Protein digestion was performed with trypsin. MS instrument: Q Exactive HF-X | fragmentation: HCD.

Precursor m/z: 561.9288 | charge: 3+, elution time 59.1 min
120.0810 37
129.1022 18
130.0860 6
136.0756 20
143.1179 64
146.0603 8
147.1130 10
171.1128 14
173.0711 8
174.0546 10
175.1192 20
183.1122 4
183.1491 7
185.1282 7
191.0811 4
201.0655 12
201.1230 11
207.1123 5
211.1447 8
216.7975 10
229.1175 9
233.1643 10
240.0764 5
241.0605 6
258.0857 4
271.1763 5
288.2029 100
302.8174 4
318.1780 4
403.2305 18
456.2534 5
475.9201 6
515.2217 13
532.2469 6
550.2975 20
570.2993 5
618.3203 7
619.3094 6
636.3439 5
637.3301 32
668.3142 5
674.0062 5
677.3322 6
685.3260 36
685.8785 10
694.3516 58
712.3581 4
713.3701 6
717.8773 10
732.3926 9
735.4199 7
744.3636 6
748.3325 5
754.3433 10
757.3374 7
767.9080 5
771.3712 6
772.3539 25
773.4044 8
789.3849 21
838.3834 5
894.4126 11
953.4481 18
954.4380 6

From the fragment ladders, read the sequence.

For the precursor at m/z 561.9288 in charge state 3+, the neutral mass is 1682.765 Da.

Series: y; read from: C-terminus; start: water plus a proton (19.018):
y1 175.1192: +156.1014 = R
y2 288.2029: +113.0837 = L/I
y3 403.2305: +115.0276 = D
y4 550.2975: +147.0670 = F
y5 637.3301: +87.0326 = S
y6 694.3516: +57.0215 = G
Gap between the last y ion and the whole peptide (MH+): 989.42 = unidentified residues

b ladder, starting at 1.007 for a proton, read from the N-terminus:
b2 171.1128: +170.1055 = a gap that may be A + V, or G + L/I (this step gives no order)
b4 456.2534: +285.1406 = a gap that may be E + R, or V + W (this step gives no order)
b5 570.2993: +114.0459 = N
b6 685.3260: +115.0267 = D
b7 772.3539: +87.0279 = S

The complement of y 694.3516 lies 218.07 from b 772.3539: a gap that may be A + M(+15.99), or M + S (this step gives no order)

Result: [170.1055][285.1406]NDS[218.07]GSFDLR, incomplete where a mass is shown. L is written for L/I.

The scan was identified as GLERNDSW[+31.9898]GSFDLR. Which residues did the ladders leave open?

170.1055 = GL (calculated 170.106)
285.1406 = ER (calculated 285.144)
218.07 = W[+31.9898] (calculated 218.069)
Its calculated mass is 1682.765 Da, and the precursor gives 1682.765.

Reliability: 0.90
What each peak is: 175.1192: y1 +R, 288.2029: y2 +L, 403.2305: y3 +D, 550.2975: y4 +F, 637.3301: y5 +S, 694.3516: y6 +G, 757.3374: y12^2+, 171.1128: b2 +GL, 456.2534: b4 +ER, 570.2993: b5 +N, 685.3260: b6 +D, 772.3539: b7 +S, 271.1763: y2-17, 894.4126: y7-18, 748.3325: y12-18^2+, 754.3433: b7-18, 515.2217: b9-18^2+, 143.1179: a2, 744.3636: a7, 201.1230: internal DL-28, 229.1175: internal DL, 120.0810: immonium F